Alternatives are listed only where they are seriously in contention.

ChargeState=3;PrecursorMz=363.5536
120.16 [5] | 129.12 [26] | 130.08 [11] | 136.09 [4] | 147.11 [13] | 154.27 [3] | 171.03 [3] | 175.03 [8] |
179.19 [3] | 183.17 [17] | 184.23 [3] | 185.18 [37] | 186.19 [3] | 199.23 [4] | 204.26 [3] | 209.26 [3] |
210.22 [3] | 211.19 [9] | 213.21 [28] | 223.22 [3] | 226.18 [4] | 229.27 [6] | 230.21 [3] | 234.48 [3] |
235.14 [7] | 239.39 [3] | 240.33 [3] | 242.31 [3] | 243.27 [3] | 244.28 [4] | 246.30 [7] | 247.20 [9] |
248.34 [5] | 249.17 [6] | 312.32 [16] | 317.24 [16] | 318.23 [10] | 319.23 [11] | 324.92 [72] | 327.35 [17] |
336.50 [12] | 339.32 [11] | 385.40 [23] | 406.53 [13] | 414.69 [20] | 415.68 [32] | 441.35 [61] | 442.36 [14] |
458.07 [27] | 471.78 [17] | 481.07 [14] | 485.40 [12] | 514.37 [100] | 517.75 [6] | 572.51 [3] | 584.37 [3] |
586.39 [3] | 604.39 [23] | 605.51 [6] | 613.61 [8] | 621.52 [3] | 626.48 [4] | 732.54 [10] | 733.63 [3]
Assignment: (+42.01)-RLEYKPIK
Reliability: highly likely, 85%
Next best: something else (less likely, 15%)
PTMs: acetylation on the N-terminus; Theoretical neutral mass: 1087.6390 Da; Precursor mass error: -0.0 ppm; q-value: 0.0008; Protein match: Pyruvate carboxylase, mitochondrial (PC, P11498); Protein positions: 31-38; Protein's organism: Homo sapiens; Precursor neutral mass: 1087.639 Da; Residues whose order the peaks leave open: none
Fragment ions: 147.11 [y1] | 485.40 [y4] | 324.92 [y5++] | 199.23 [b1] | 312.32 [b2] | 441.35 [b3] | 604.39 [b4] | 732.54 [b5] | 415.68 [b6++] | 471.78 [b7++] | 129.12 [y1-H2O] | 242.31 [y2-H2O] | 339.32 [y3-H2O] | 586.39 [b4-H2O] | 406.53 [b6-H2O++] | 136.09 [immonium Y] | 442.36 [b3 M+1] | 605.51 [b4 M+1] | 733.63 [b5 M+1]

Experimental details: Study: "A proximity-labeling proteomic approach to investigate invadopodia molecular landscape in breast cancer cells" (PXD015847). Source organism: Homo sapiens. Sample conditions: strain: MDA-MB-231; material: cells; extract: avidin pulldown of biotinylated proteins. Protein cleavage by trypsin. The experiment used LTQ Orbitrap Velos as its mass spectrometer. Low-resolution MS/MS; allow 0.5 m/z on fragment masses.